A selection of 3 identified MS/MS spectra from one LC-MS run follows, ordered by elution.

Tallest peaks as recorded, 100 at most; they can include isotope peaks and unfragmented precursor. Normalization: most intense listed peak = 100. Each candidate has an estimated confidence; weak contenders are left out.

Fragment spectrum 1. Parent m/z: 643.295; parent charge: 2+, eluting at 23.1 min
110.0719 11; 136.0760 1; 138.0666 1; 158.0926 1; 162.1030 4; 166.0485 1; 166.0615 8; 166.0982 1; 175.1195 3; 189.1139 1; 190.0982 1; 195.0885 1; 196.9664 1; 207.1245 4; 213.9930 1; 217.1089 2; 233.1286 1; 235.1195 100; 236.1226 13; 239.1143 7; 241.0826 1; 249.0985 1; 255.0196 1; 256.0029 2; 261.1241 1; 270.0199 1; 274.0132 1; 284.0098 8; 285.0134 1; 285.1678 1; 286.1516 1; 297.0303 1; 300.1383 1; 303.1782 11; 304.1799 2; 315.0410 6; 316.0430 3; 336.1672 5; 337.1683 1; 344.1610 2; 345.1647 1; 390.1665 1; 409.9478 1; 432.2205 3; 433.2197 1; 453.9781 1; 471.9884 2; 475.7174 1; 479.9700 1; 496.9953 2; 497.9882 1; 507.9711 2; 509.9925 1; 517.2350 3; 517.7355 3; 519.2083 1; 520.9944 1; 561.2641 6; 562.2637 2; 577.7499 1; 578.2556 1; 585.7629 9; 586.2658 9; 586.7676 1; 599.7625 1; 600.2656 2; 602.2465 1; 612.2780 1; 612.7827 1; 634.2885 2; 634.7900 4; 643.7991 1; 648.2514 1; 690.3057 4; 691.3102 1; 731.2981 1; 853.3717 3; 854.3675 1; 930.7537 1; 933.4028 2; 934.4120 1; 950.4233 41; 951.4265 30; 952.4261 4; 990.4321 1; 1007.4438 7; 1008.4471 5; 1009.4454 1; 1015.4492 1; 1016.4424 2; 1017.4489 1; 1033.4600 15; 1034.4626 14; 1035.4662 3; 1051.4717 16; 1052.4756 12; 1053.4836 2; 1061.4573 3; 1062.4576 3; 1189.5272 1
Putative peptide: PHTPYEEEQR - 99%
PTMs: none
Molecular formula: C55H80N16O20
Labelled peaks: Imm-H (110.0719), Imm-Y (136.0760), y1-17 (158.0926), y1 (175.1195), a2 (207.1245), b2-18 (217.1089), internal PY-28 (233.1286), b2 (235.1195), b2 13C (236.1226), internal HT (239.1143), internal PY (261.1241), y2-18 (285.1678), y2-17 (286.1516), y2 (303.1782), y2 13C (304.1799), b3 (336.1672), b3 13C (337.1683), internal PYE (390.1665), y3 (432.2205), y3 13C (433.2197), y7^2+ (475.7174), y8-18^2+ (517.2350), y8-18^2+ 13C (517.7355), internal PYEE (519.2083), y4 (561.2641), y4 13C (562.2637), y9-18^2+ (585.7629), y9-18^2+ 13C (586.2658), y9-18^2+ 13C2 (586.7676), prec-18^2+ (634.2885), internal PYEEE (648.2514), y5 (690.3057), y5 13C (691.3102), y6 (853.3717), y6 13C (854.3675), y7-17 (933.4028), y7-17 13C (934.4120), y7 (950.4233), y7 13C (951.4265), y7 13C2 (952.4261), y8-18 (1033.4600), y8-18 13C (1034.4626), y8-18 13C2 (1035.4662), y8 (1051.4717), y8 13C (1052.4756), y8 13C2 (1053.4836)

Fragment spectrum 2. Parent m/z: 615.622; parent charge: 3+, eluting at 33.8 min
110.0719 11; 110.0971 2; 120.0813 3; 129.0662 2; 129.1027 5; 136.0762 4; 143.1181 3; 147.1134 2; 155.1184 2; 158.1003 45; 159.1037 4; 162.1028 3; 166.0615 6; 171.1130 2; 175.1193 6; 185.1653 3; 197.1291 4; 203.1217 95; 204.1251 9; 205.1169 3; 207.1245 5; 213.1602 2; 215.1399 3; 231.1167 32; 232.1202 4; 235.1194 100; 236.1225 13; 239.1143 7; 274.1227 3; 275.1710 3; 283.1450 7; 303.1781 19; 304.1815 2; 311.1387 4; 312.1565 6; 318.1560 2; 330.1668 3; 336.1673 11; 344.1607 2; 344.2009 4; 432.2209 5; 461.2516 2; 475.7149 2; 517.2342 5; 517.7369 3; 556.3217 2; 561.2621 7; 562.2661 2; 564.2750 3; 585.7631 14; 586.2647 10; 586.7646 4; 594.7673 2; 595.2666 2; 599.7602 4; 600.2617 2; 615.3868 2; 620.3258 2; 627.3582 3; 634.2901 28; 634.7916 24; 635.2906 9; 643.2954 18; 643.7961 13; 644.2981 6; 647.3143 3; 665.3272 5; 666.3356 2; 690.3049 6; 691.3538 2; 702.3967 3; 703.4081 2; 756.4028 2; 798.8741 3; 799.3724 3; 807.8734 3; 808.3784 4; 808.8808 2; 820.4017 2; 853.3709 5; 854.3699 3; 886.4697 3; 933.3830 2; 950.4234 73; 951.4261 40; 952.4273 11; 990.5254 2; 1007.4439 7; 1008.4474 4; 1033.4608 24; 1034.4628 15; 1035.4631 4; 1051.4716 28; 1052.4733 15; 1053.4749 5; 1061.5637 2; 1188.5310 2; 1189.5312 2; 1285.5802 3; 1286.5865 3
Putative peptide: MVLTDPHTPYEEEQR - 99%
PTMs: none
Molecular formula: C79H121N21O28S
Labelled peaks: Imm-H (110.0719), Imm-Y (136.0762), y1 (175.1193), internal VL-28 (185.1653), internal LT-18 (197.1291), a2 (203.1217), a2 13C (204.1251), internal PH-28 (207.1245), internal VL (213.1602), internal LT (215.1399), b2 (231.1167), b2 13C (232.1202), internal PH (235.1194), internal PH 13C (236.1225), internal HT (239.1143), y2 (303.1781), y2 13C (304.1815), internal LTD-18 (312.1565), internal PHT-18 (318.1560), internal LTD (330.1668), internal PHT (336.1673), b3 (344.2009), y3 (432.2209), y7^2+ (475.7149), y8-18^2+ (517.2342), y8-18^2+ 13C (517.7369), y4 (561.2621), y4 13C (562.2661), y9-18^2+ (585.7631), y9-18^2+ 13C (586.2647), y9-18^2+ 13C2 (586.7646), y9^2+ (594.7673), y9^2+ 13C (595.2666), y10-18^2+ (634.2901), y10-18^2+ 13C (634.7916), y10-18^2+ 13C2 (635.2906), y10^2+ (643.2954), y10^2+ 13C (643.7961), y10^2+ 13C2 (644.2981), y5 (690.3049), y13-18^2+ (798.8741), y13-18^2+ 13C (799.3724), y13^2+ (807.8734), y13^2+ 13C (808.3784), y13^2+ 13C2 (808.8808), y6 (853.3709), y6 13C (854.3699), y7 (950.4234), y7 13C (951.4261), y7 13C2 (952.4273), y8-18 (1033.4608), y8-18 13C (1034.4628), y8-18 13C2 (1035.4631), y8 (1051.4716), y8 13C (1052.4733), y8 13C2 (1053.4749), y9 (1188.5310), y9 13C (1189.5312), y10 (1285.5802), y10 13C (1286.5865)

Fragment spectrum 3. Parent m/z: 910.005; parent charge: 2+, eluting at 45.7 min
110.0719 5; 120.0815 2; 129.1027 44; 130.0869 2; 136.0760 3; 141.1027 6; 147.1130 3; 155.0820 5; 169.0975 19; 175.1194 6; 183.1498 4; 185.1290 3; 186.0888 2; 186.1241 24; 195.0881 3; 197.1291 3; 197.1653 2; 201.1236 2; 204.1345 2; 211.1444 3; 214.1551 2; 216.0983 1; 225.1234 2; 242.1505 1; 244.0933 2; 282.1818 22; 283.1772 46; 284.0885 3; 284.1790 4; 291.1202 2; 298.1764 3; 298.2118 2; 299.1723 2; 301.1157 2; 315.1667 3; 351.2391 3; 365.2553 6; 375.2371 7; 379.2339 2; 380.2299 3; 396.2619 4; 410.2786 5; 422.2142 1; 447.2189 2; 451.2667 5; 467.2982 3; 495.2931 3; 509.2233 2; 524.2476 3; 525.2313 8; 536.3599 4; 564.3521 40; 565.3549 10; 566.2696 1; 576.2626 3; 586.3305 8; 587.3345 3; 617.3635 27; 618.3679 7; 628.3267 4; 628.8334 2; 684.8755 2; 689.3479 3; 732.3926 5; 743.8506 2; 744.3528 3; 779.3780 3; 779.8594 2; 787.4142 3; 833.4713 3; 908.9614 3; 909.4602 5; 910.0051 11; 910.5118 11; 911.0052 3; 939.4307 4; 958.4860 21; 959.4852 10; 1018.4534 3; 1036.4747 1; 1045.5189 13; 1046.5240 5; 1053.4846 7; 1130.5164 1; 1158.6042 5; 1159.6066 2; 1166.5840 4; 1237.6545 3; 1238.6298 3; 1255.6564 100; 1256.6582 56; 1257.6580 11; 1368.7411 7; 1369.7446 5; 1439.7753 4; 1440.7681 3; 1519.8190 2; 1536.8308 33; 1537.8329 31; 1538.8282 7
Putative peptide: PGKPALPLSPEDLESLR - 99%
PTMs: none
Molecular formula: C81H135N21O26
Labelled peaks: internal PA-28 (141.1027), b2 (155.0820), internal PA (169.0975), y1 (175.1194), internal LP-28 (183.1498), internal AL (185.1290), internal GK (186.1241), internal LS (201.1236), internal LP (211.1444), internal PAL (282.1818), b3 (283.1772), b3 13C (284.1790), internal PLS (298.1764), y3 (375.2371), b8-17^2+ (379.2339), b4 (380.2299), internal KPAL (410.2786), b5 (451.2667), a6 (536.3599), b6 (564.3521), b6 13C (565.3549), y5 (617.3635), y5 13C (618.3679), y11^2+ (628.3267), y11^2+ 13C (628.8334), y12^2+ (684.8755), y6 (732.3926), prec^2+ (910.0051), prec^2+ 13C (910.5118), prec^2+ 13C2 (911.0052), y8 (958.4860), y8 13C (959.4852), y9 (1045.5189), y9 13C (1046.5240), y10 (1158.6042), y10 13C (1159.6066), y11-18 (1237.6545), y11-17 (1238.6298), y11 (1255.6564), y11 13C (1256.6582), y11 13C2 (1257.6580), y12 (1368.7411), y12 13C (1369.7446), y13 (1439.7753), y13 13C (1440.7681), y14 (1536.8308), y14 13C (1537.8329), y14 13C2 (1538.8282)

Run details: Sample organism: Homo sapiens. Fragmentation: HCD.